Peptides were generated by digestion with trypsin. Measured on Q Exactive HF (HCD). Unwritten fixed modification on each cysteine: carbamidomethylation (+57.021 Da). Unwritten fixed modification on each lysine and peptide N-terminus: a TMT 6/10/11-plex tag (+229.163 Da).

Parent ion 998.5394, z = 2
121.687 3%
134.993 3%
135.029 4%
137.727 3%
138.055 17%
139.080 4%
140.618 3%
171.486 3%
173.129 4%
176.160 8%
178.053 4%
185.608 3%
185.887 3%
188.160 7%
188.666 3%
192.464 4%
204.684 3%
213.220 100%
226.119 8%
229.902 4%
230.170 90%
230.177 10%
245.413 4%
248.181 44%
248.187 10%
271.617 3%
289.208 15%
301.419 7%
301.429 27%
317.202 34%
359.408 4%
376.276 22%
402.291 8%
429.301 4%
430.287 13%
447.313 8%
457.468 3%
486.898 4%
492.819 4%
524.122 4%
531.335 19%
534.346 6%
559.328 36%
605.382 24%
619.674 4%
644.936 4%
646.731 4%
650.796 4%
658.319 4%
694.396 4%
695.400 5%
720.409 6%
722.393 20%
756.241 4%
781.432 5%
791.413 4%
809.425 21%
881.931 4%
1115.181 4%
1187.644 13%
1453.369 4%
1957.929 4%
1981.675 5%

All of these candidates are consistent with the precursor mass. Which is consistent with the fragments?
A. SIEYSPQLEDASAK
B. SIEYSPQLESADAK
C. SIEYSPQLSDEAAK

Candidate A. Matched b and y ions: 11 for A, 9 for B and 8 for C.

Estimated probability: 0.99
Assigned peaks: y1 +K at 376.276; y2 +A at 447.313; y3 +S at 534.346; y4 +A at 605.382; y5 +D at 720.409; y9 at 1187.644; b1 +S at 317.202; b2 +I at 430.287; b3 +E at 559.328; b4 +Y at 722.393; b5 +S at 809.425; y2-H2O at 429.301; b5-H2O at 791.413; a1 at 289.208; a2 at 402.291; a3 at 531.335; a4 at 694.396; a5 at 781.432; intact tag at 230.170